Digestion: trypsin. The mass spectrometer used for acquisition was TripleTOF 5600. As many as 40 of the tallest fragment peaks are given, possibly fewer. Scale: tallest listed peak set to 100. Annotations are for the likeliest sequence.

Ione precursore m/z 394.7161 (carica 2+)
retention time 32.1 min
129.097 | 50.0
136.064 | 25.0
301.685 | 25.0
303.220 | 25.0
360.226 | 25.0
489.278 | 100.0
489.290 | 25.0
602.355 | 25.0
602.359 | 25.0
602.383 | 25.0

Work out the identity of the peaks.
303.220: y2 +KR; 489.278: y4 +EG; 602.359: y5 +L; 301.685: y5^2

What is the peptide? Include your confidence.
ADLEGKR
Assignment confidence: 0.95

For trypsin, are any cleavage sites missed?
After K6; 1 in total.

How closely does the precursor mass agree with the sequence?
The m/z should be 394.7167 in theory, so the error is -1.5 ppm.